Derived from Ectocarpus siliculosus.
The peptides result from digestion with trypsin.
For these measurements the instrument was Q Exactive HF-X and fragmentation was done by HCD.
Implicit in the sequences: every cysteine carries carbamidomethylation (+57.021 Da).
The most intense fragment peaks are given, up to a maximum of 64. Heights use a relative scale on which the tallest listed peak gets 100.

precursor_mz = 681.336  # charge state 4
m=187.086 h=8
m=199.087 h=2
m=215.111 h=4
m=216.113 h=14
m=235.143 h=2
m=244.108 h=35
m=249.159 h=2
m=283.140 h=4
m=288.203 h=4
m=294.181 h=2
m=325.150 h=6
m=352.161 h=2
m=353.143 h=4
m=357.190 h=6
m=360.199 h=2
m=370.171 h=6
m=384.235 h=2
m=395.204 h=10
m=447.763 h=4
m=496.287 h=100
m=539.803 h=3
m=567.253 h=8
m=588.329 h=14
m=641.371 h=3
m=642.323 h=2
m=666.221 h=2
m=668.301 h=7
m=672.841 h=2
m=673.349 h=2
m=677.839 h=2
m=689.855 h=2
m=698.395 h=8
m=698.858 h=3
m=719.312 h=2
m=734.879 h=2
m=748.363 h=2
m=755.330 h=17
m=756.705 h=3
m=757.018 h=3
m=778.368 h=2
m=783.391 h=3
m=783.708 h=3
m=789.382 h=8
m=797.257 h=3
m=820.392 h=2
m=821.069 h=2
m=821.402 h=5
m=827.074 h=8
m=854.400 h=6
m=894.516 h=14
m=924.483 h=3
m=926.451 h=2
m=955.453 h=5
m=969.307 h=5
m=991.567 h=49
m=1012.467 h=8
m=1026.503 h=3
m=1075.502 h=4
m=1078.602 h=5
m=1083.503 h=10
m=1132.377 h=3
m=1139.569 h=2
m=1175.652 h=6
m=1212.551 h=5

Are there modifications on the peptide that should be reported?
Negative.

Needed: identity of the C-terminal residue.
Residue: arginine (R).

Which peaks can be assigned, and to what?
y2-NH3 = 215.111 | a2 = 216.113 | b2 = 244.108 | b3 = 357.190 | int(VQR) = 384.235 | y3 = 395.204 | y5 = 567.253 | y6 = 668.301 | y7 = 755.330 | y15²⁺ = 778.368 | y22³⁺ = 789.382 | y23³⁺ = 827.074 | y8 = 854.400 | b17-NH3²⁺ = 926.451 | y9 = 955.453 | y10 = 1012.467 | y11 = 1083.503 | y12 = 1212.551

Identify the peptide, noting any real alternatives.
GWIVQRPNTDTNKEAGTVSTGDYGR - 0.99

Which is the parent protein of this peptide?
PsbP C-terminal domain-containing protein (Esi_0368_0002, D8LLI1), residues 147 to 171.

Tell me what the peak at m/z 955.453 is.
m/z 955.453 corresponds to y9, i.e. the last 9 residues (TVSTGDYGR), charge 1+.

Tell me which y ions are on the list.
y3, y5, y6, y7, y8, y9, y10, y11, y12, y15, y22 and y23.

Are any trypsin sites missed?
1 missed: after K13.